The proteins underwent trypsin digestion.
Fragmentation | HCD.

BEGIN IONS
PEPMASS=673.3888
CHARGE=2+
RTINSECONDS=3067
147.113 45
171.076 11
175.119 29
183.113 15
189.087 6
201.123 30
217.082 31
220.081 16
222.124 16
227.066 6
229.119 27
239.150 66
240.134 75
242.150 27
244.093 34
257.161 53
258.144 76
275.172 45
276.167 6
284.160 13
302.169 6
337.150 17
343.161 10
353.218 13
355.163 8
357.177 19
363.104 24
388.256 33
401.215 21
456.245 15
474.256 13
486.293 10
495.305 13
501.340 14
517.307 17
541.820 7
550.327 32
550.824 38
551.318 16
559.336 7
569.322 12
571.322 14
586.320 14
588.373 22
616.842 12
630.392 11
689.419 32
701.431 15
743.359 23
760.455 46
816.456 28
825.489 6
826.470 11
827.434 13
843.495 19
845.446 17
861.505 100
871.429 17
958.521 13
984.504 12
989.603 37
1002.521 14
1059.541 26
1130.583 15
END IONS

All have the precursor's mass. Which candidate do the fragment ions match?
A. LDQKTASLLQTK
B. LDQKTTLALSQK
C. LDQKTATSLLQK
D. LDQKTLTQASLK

It's C: LDQKTATSLLQK.

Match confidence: 99%
Fragment assignments:
* 147.113 = y(1)
* 171.076 = int. TS-H2O
* 189.087 = int. TS
* 201.123 = a(2)
* 229.119 = b(2)
* 242.150 = int. LQ
* 244.093 = int. DQ
* 257.161 = y(2)-H2O
* 258.144 = y(2)-NH3
* 275.172 = y(2)
* 284.160 = int. TSL-H2O
* 302.169 = int. TSL
* 357.177 = b(3)
* 388.256 = y(3)
* 486.293 = y(9)-H2O++
* 495.305 = y(9)++
* 501.340 = y(4)
* 550.327 = y(10)-H2O++
* 550.824 = y(10)-NH3++
* 559.336 = y(10)++
* 586.320 = b(5)
* 588.373 = y(5)
* 616.842 = y(11)++
* 689.419 = y(6)
* 760.455 = y(7)
* 827.434 = b(8)-H2O
* 843.495 = y(8)-H2O
* 861.505 = y(8)
* 958.521 = b(9)
* 989.603 = y(9)